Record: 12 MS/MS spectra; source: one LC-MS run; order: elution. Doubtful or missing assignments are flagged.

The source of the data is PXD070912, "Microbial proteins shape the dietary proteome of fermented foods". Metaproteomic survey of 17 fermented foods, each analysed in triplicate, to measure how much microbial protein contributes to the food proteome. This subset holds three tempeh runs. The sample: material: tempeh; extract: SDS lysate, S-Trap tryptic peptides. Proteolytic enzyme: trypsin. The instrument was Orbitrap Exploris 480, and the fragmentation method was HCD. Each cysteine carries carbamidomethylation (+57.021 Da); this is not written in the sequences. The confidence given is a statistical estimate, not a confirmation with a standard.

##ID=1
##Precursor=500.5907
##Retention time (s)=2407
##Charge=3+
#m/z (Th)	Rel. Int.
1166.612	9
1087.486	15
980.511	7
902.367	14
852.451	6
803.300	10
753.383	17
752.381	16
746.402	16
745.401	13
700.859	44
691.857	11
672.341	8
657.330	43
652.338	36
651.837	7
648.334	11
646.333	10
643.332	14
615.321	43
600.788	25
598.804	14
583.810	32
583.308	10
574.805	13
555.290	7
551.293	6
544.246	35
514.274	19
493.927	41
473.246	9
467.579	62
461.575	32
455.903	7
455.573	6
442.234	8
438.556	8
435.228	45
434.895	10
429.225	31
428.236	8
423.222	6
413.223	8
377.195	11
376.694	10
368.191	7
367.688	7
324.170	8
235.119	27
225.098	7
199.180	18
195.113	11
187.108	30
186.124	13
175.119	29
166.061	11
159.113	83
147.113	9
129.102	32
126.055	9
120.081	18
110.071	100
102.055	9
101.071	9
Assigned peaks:
y1 +K: 147.11
y6: 803.30
y7 +V: 902.37
y9 +GK: 1087.49
y9(2+): 544.25
y10(2+) +I: 600.79
y11(2+) +L: 657.33
y11(3+): 438.56
b2 +SV: 187.11
y1-18: 129.10
a2: 159.11
immonium E: 102.06
immonium H: 110.07
Sequence: SVLIGKVDCDEHK
How sure: confident
Also possible: none

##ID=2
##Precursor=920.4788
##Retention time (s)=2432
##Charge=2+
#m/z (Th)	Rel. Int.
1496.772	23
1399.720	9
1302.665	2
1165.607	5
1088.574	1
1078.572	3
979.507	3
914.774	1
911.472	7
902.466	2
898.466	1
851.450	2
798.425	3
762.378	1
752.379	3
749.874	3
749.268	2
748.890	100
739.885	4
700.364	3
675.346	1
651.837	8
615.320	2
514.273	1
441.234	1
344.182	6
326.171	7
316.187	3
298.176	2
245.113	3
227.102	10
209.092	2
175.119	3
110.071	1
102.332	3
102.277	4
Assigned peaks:
y1 +R: 175.12
y4 +TTH: 514.27
y5 +T: 615.32
y6 +H: 752.38
y7 +V: 851.45
y8 +Q: 979.51
y9 +V: 1078.57
y10 +S: 1165.61
y11 +H: 1302.67
y11(2+): 651.84
y12 +P: 1399.72
y12(2+): 700.36
y13 +P: 1496.77
y13(2+): 748.89
y14(2+) +V: 798.43
b2 +(+42.01)-TT: 245.11
b3 +V: 344.18
b4 +P: 441.23
b6 +PH: 675.35
b7 +S: 762.38
b10 +VQV: 1088.57
y13-18(2+): 739.89
b2-18: 227.10
b3-18: 326.17
a3: 316.19
p-18(2+): 911.47
int. TVP: 298.18
immonium H: 110.07
Sequence: (+42.01)-TTVPPHSVQVHTTTHR
How sure: confident
Also possible: none

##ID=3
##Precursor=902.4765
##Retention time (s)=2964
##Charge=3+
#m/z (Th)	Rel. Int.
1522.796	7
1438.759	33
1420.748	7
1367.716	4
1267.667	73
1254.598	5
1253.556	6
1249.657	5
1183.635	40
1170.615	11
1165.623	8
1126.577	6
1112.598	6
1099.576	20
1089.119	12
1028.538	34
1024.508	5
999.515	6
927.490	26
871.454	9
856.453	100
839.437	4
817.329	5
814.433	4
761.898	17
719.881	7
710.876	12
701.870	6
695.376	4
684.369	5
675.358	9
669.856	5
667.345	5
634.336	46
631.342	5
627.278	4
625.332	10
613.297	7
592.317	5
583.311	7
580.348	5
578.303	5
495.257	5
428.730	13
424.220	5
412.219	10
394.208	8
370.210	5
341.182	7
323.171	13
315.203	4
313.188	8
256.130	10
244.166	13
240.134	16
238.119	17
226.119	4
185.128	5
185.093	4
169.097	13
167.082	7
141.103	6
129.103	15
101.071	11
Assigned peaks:
y2 +PK: 244.17
y3 +A: 315.20
y6 +STQ: 631.34
y8 +PQ: 856.45
y8(2+): 428.73
y9 +A: 927.49
y10 +T: 1028.54
y11 +A: 1099.58
y12 +A: 1170.62
y13 +P: 1267.67
y13(2+): 634.34
y14(2+) +A: 669.86
y16 +PS: 1522.80
y16(2+): 761.90
b2 +LA: 185.13
b3 +Q: 313.19
b4 +G: 370.21
b6 +PI: 580.35
b7 +D: 695.38
b11: 1112.60
b12 +A: 1183.64
b12(2+): 592.32
b14 +PS: 1367.72
b14(2+): 684.37
b15 +A: 1438.76
b15(2+): 719.88
y1-18: 129.10
y13-18: 1249.66
y13-18(2+): 625.33
b12-18: 1165.62
b12-18(2+): 583.31
b14-18(2+): 675.36
b15-18: 1420.75
b15-18(2+): 710.88
int. AP-28: 141.10
int. PS-18: 167.08
int. AP: 169.10
int. PS: 185.09
int. PQ: 226.12
int. APS-18: 238.12
int. APA: 240.13
int. APS: 256.13
int. PAAT: 341.18
int. PAATA: 412.22
int. PSAPA: 424.22
int. PSAPAA: 495.26
int. PQSTQA: 613.30
immonium Q: 101.07
Sequence: LAQGPIDKTSTAPSAPAATAPQSTQAPK
How sure: confident
Also possible: none

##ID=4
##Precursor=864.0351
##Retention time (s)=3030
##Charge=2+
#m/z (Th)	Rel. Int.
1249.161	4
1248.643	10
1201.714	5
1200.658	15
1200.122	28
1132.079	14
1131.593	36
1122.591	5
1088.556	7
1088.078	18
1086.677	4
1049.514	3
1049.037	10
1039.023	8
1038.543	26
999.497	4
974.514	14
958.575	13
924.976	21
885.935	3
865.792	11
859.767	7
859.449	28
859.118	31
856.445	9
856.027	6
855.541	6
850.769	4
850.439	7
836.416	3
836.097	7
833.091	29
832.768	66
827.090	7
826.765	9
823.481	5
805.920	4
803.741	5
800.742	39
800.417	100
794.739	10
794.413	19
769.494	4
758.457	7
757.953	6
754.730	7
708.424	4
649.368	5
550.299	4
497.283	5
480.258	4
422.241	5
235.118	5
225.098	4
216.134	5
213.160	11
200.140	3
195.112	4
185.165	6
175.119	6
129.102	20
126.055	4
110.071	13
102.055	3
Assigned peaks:
y3 +FQK: 422.24
y4 +Q: 550.30
y5 +V: 649.37
y8 +PLV: 958.58
y9 +K: 1086.68
y12(2+) +SKN: 708.42
y13(2+) +V: 757.95
b2 +LV: 213.16
b7: 769.49
y1-18: 129.10
a2: 185.17
y13(2+) M+1: 758.46
Sequence: LVVSKNKPLVVQFQK
How sure: probable
Also possible: none

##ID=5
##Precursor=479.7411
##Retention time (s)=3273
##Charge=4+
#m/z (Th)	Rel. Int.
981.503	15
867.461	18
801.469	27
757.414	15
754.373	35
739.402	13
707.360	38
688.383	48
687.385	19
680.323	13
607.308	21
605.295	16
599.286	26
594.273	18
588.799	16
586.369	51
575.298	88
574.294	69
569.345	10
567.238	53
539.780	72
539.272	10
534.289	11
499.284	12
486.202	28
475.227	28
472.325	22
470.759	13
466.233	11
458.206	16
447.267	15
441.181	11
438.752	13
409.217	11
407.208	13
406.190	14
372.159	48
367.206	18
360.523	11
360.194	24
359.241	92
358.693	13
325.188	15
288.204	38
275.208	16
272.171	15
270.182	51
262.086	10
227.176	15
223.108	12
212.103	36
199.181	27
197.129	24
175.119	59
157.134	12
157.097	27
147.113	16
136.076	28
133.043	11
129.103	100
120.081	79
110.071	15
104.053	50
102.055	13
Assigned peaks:
y1 +K: 147.11
y2 +K: 275.21
y5 +GSD: 534.29
y7 +GY: 754.37
y8 +I: 867.46
y9 +N: 981.50
y10(2+) +P: 539.78
y10(3+): 360.19
y11(2+) +M: 605.30
b5: 594.27
b6 +L: 707.36
y1-18: 129.10
y6-17: 680.32
int. PNI: 325.19
immonium M: 104.05
immonium F: 120.08
immonium C(cam): 133.04
immonium Y: 136.08
Sequence: FKGCTLMPNIGYGSDKK
How sure: confident
Also possible: none

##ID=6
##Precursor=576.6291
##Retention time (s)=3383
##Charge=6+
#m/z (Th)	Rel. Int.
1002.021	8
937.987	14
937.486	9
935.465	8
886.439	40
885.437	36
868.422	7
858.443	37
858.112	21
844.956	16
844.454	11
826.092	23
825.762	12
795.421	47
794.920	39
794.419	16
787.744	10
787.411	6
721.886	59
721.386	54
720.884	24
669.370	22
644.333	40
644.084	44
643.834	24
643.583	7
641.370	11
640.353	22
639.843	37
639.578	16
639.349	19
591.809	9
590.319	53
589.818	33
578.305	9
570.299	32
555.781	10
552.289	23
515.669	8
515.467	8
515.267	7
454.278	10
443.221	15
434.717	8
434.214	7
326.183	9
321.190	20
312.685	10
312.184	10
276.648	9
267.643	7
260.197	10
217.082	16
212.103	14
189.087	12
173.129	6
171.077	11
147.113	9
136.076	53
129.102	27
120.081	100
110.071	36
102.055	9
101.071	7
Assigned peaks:
y1 +K: 147.11
y2 +L: 260.20
y4 +GH: 454.28
y10(2+): 589.82
y11(2+) +V: 639.35
y12(2+) +Y: 720.88
y13(2+) +F: 794.42
b6: 570.30
b7 +V: 669.37
b9 +TD: 885.44
b9(2+): 443.22
y1-18: 129.10
b6-18: 552.29
b6-18(2+): 276.65
b7-18(2+): 326.18
b9-17: 868.42
a7: 641.37
immonium Q: 101.07
immonium E: 102.06
immonium H: 110.07
immonium F: 120.08
immonium Y: 136.08
b9 M+1: 886.44
Sequence: TGRGPTVTDPNTEKQGEVFYVPRDENLGHLK
How sure: probable
Also possible: none

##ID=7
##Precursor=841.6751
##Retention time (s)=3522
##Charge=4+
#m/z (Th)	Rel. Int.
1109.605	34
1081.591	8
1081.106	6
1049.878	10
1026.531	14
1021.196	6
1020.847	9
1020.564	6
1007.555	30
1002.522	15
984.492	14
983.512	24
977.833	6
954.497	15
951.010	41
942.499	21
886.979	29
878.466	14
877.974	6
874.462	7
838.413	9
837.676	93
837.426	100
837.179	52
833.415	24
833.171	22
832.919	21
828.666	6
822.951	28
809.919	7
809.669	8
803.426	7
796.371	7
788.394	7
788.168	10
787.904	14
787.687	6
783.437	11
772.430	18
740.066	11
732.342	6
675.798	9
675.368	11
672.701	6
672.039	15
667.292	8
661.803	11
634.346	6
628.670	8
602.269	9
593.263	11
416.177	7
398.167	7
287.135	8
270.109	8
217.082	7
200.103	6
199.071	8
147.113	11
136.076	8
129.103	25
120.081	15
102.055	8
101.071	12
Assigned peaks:
y1 +K: 147.11
y7: 675.37
y8 +Q: 803.43
y9 +A: 874.46
y11 +GA: 1002.52
y16(2+): 772.43
y17(2+) +T: 822.95
y18(2+) +Q: 886.98
y19(2+) +Q: 951.01
y19(3+): 634.35
y20(2+) +L: 1007.56
y20(3+): 672.04
y22(2+) +GF: 1109.61
y22(3+): 740.07
y28(3+): 954.50
y29(3+) +S: 983.51
y31(3+) +AQ: 1049.88
b2 +ES: 217.08
b4 +AQ: 416.18
b12(2+): 602.27
b13(2+) +F: 675.80
b14(2+) +L: 732.34
b15(2+) +Q: 796.37
y1-18: 129.10
y18-18(2+): 877.97
y18-17(2+): 878.47
y19-17(2+): 942.50
b2-18: 199.07
b3-18: 270.11
b4-18: 398.17
b12-18(2+): 593.26
b13-17(2+): 667.29
a1: 102.06
p-18(4+): 837.18
p-17(4+): 837.43
int. AQ: 200.10
int. SAQ: 287.14
immonium Q: 101.07
immonium F: 120.08
p-17(4+) M+1: 837.68
Sequence: ESAQSGKDNTQGFLQQTGEKVKGAAQGATEAVK
How sure: probable
Also possible: none

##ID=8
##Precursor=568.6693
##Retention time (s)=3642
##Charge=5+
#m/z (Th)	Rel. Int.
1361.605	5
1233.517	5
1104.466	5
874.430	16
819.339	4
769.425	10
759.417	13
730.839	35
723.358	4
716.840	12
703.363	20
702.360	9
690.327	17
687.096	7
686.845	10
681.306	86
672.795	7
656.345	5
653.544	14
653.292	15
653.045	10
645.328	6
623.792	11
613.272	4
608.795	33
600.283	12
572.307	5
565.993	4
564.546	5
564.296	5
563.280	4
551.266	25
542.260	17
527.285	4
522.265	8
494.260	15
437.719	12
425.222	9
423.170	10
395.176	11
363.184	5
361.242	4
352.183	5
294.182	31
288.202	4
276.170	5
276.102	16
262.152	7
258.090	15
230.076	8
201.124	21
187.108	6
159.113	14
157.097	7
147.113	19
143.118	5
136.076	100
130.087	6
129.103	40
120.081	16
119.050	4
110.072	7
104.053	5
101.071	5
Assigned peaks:
y1 +K: 147.11
y3 +SE: 363.18
y6 +PDK: 703.36
y6(2+): 352.18
y8 +GN: 874.43
y8(2+): 437.72
y9(2+) +L: 494.26
y11(2+) +ND: 608.80
y12(2+) +Y: 690.33
b8(2+): 542.26
b9(2+) +Y: 623.79
b10 +D: 1361.61
b10(2+): 681.31
b11(2+) +V: 730.84
y1-18: 129.10
y1-17: 130.09
y11-17(2+): 600.28
b10-17(2+): 672.80
int. ND: 230.08
immonium Y: 136.08
Sequence: KEYDRIYDYDVYNDLGNPDKSEK
How sure: probable
Also possible: none

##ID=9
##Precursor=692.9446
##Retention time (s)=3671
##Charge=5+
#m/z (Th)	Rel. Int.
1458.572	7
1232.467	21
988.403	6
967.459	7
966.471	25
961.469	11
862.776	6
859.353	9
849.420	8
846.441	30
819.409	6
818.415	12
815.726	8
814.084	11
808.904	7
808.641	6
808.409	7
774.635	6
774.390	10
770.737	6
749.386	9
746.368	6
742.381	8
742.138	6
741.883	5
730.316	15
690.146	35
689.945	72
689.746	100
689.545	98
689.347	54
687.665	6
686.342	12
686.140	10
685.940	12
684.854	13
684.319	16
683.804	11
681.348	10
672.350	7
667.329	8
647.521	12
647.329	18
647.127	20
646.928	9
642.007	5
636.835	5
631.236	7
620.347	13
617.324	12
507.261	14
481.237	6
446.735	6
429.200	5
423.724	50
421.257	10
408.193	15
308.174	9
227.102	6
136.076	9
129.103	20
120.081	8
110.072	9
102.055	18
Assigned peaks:
y7: 818.42
y12(2+): 636.84
y13(2+) +A: 672.35
y18(3+): 642.01
y22(3+): 770.74
y24(3+) +FE: 862.78
y30(5+): 646.93
b23(3+): 815.73
b8-18(2+): 429.20
a1: 102.06
p-18(5+): 689.35
p-17(5+): 689.55
immonium H: 110.07
immonium F: 120.08
y30(5+) M+1: 647.13
y30(5+) M+2: 647.33
p-17(5+) M+1: 689.75
p-17(5+) M+2: 689.95
p-17(5+) M+3: 690.15
Sequence: ETHELGAHFESLADKVTDHAAANVVGNKESQR
How sure: possible
Also possible: none

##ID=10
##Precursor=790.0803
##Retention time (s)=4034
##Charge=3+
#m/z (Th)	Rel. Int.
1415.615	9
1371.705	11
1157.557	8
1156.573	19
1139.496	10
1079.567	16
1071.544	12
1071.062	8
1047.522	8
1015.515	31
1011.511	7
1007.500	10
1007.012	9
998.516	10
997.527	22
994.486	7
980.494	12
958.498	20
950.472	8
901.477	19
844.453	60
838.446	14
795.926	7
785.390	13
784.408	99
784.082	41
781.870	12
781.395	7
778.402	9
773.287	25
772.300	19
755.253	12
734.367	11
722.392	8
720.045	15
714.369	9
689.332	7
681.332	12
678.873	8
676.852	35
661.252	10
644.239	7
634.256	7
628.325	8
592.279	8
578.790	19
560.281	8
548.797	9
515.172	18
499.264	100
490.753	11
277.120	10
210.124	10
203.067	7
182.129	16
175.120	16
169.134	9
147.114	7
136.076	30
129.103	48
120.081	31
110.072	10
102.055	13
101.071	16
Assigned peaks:
y1 +R: 175.12
y8: 997.53
y8(2+): 499.26
y9(2+) +V: 548.80
y11(2+) +FL: 678.87
y12(2+) +S: 722.39
y13(2+) +F: 795.93
y14(2+) +P: 844.45
y15(2+) +N: 901.48
y16(2+) +N: 958.50
y17(2+) +N: 1015.52
y18(2+) +K: 1079.57
y18(3+): 720.05
b6: 681.33
b12: 1371.71
y8-17: 980.49
y8-17(2+): 490.75
y17-17(2+): 1007.01
y18-17(2+): 1071.06
b9-18: 994.49
b15-18(2+): 838.45
p-18(3+): 784.08
p-17(3+): 784.41
immonium Q: 101.07
immonium E: 102.06
immonium F: 120.08
Sequence: (-17.03)-QVKNNNPFSFLVPPQESQRR
How sure: confident
Also possible: none

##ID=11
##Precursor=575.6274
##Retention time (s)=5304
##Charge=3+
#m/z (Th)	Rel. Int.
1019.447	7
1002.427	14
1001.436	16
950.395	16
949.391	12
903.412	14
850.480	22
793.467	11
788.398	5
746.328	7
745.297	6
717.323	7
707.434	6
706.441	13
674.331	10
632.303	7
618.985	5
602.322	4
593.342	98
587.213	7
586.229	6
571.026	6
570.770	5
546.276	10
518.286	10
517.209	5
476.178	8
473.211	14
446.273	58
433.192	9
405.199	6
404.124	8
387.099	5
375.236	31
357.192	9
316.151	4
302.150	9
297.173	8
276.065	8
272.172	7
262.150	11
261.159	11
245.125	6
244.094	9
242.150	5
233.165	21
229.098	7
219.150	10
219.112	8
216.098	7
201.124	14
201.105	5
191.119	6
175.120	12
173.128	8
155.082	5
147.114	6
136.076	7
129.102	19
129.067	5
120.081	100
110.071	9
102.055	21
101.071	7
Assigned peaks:
y1 +R: 175.12
y2 +S: 262.15
y3 +I: 375.24
y4 +A: 446.27
y5 +F: 593.34
y5(2+): 297.17
y7 +SI: 793.47
y8 +G: 850.48
b2 +LF: 261.16
b5 +DQQ: 632.30
b9: 1019.45
y2-17: 245.13
b9-18: 1001.44
b9-17: 1002.43
a2: 233.17
int. SI-28: 173.13
int. FA-28: 191.12
int. SI: 201.12
int. DQ-28: 216.10
int. FA: 219.11
int. DQ: 244.09
immonium Q: 101.07
immonium E: 102.06
immonium F: 120.08
Sequence: LFDQQNEGSIFAISR
How sure: confident
Also possible: none

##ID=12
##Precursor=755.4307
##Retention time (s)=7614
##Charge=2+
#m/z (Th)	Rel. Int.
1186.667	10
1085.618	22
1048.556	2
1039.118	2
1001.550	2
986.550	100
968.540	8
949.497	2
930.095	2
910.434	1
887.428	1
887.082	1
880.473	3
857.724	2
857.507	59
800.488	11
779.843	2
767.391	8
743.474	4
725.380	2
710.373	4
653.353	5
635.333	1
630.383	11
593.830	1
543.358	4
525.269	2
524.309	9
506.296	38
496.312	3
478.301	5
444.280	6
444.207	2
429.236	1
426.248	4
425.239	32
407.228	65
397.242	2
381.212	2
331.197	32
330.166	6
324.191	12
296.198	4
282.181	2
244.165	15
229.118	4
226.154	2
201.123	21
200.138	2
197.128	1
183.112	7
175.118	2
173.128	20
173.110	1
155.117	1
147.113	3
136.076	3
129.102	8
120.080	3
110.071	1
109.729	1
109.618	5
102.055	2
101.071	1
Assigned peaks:
y1 +K: 147.11
y2 +P: 244.17
y3 +S: 331.20
y4 +I: 444.28
y6 +SV: 630.38
y7 +L: 743.47
y8 +G: 800.49
y9 +G: 857.51
y10 +E: 986.55
y11 +V: 1085.62
y12 +T: 1186.67
y12(2+): 593.83
b3 +(-17.03)-QIV: 324.19
b4 +T: 425.24
b5 +V: 524.31
b6 +E: 653.35
b7 +G: 710.37
b8 +G: 767.39
b9 +L: 880.47
y1-18: 129.10
y2-18: 226.15
y10-18: 968.54
b4-18: 407.23
b5-18: 506.30
b6-18: 635.33
b10-18: 949.50
b11-18: 1048.56
a2: 197.13
a3: 296.20
a4: 397.24
a5: 496.31
int. VT-28: 173.13
int. VT-18: 183.11
int. VT: 201.12
int. VE: 229.12
int. TVE: 330.17
int. VTVE: 429.24
immonium Q: 101.07
immonium E: 102.06
Sequence: (-17.03)-QIVTVEGGLSVISPK
How sure: confident
Also possible: none